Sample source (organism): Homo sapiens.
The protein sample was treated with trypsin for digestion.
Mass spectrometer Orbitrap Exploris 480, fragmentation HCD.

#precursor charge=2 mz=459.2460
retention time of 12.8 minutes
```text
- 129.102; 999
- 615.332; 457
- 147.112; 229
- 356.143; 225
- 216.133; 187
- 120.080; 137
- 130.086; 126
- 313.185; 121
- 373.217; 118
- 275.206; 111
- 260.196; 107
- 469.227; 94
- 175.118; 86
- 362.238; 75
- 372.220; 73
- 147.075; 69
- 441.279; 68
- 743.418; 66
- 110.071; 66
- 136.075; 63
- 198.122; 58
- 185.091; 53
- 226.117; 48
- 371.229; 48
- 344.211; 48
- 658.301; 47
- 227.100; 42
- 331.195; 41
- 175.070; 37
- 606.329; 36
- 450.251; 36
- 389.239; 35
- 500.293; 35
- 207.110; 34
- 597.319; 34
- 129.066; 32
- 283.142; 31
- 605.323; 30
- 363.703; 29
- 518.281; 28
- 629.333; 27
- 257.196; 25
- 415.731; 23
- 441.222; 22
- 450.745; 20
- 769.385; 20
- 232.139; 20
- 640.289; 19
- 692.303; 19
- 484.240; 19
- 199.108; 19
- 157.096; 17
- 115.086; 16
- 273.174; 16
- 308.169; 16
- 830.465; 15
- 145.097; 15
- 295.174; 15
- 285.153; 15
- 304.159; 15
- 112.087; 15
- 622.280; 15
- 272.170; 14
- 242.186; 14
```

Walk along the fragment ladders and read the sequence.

The precursor has m/z 459.2460 and charge 2+, which gives a neutral mass of 916.477 Da.

From a start of water plus a proton (19.018), the y ions read from the C-terminal end:
y1 147.112: +128.094 = K
y2 260.196: +113.084 = L/I
y3 389.239: +129.043 = E
y4 518.281: +129.042 = E
y5 615.332: +97.051 = P
y6 743.418: +128.086 = K
y7 830.465: +87.047 = S
Last y -> MH+ (whole peptide): 87.02 = S

Reading the b ions from the N-terminus, with a proton (1.007) as the start:
b2 175.070: +174.063 = a mass that would fit S + S
b? 658.301: +483.231 = an unread stretch
From: last b ion; to: whole peptide (MH+ - H2O); difference: 241.17 = possibly K + L/I

The peptide comes out as SSKPEEIK, calculated mass 916.487 Da. Note that the steps do not separate L from I.

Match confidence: near certain, 99%
Identified fragments: 129.10 = y1-H2O, 130.09 = y1-NH3, 147.08 = a2, 147.11 = y1, 175.07 = b2, 242.19 = y2-H2O, 260.20 = y2, 285.15 = b3-H2O, 295.17 = int SKP-H2O, 308.17 = y5^2, 313.19 = int SKP, 356.14 = int PEE, 363.70 = y6-NH3^2, 371.23 = y3-H2O, 372.22 = y6^2, 389.24 = y3, 415.73 = y7^2, 450.25 = p-H2O^2, 469.23 = int PEEI, 484.24 = int KPEE, 518.28 = y4, 597.32 = y5-H2O, 615.33 = y5, 640.29 = b6-H2O, 658.30 = b6, 743.42 = y6, 830.47 = y7